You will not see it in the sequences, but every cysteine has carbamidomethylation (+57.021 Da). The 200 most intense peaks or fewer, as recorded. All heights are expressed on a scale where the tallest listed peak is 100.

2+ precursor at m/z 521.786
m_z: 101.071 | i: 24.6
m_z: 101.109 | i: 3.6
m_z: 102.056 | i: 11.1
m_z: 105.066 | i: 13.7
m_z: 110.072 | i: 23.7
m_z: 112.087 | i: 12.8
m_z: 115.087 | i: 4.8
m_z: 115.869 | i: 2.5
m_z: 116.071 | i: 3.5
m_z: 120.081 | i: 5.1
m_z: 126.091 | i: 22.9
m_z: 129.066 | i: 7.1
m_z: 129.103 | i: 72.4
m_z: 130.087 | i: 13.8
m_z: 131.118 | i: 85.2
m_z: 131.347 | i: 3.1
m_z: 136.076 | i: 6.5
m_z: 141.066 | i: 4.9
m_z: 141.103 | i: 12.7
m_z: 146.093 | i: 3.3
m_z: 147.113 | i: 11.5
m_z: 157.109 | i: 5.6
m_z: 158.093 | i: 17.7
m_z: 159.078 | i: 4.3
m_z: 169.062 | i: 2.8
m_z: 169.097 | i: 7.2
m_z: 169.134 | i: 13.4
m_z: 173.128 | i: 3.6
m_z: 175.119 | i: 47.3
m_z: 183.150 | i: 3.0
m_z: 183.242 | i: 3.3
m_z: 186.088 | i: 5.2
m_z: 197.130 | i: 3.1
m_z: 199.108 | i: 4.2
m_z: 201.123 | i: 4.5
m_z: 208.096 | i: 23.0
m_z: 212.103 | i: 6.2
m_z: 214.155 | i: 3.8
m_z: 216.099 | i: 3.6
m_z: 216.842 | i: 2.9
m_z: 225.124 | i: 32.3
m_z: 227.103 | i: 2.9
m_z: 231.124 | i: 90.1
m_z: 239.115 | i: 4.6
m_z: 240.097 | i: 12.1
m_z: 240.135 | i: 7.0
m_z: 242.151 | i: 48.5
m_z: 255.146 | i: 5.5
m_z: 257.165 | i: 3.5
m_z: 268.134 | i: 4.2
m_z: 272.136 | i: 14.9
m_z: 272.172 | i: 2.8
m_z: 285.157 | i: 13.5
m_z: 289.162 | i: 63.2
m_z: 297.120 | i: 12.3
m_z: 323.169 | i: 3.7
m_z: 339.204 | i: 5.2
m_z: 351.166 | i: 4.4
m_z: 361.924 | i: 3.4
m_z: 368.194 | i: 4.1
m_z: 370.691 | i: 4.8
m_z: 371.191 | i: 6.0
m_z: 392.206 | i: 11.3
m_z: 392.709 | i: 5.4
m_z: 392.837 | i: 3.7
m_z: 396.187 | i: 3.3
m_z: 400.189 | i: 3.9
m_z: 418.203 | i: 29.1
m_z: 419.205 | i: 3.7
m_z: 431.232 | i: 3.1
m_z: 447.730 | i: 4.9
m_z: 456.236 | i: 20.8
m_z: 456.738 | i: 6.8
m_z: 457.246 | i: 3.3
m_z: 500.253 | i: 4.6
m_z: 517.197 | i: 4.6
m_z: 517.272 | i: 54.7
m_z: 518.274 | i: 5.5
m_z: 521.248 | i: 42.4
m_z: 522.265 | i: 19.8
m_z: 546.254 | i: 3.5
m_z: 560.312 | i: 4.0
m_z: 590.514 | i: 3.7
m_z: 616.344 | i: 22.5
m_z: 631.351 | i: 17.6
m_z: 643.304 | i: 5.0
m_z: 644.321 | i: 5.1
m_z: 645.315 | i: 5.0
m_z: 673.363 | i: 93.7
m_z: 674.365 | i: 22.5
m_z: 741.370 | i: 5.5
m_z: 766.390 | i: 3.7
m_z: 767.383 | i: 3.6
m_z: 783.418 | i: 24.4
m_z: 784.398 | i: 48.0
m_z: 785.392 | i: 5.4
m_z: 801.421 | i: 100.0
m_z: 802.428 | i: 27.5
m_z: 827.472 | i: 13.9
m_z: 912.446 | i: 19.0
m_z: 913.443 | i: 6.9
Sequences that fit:
  LQQGVVENR (prob. 99%)
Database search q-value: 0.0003 | Protein's organism: Neurospora crassa | Stretches of unproven order: L1-Q2
Fragment assignments:
y1	175.119
y2	289.162
y3	418.203
y4	517.272
y5	616.344
y6	673.363
y7	801.421
b2	242.151
y1-H2O	157.109
y1-NH3	158.093
y2-NH3	272.136
y7-H2O	783.418
y7-NH3	784.398
y7-H2O++	392.206
y8-NH3	912.446
y8-H2O++	456.236
b2-NH3	225.124
a2	214.155
internal QG	186.088
internal QGV	285.157
imm(Q)	101.071
imm(E)	102.056
imm(R-NH3)	112.087
y7-H2O++ M+1	392.709
y3 M+1	419.205
y8-H2O++ M+1	456.738
y4 M+1	518.274
y6 M+1	674.365
y7 M+1	802.428
y8-NH3 M+1	913.443

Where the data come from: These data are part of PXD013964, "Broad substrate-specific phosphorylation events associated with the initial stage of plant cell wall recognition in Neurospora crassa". In terms of species, the sample is from Neurospora crassa. Recorded for this sample: strain: FGSC 2489; genotype: wild type; medium: Vogel's salts, pre-grown on 2% sucrose; treatment: D-galacturonic acid + L-rhamnose; dose: 1 mM each; time: 2 minute. Peptides were produced with trypsin as the protease. Measurements were performed with Q Exactive as the instrument.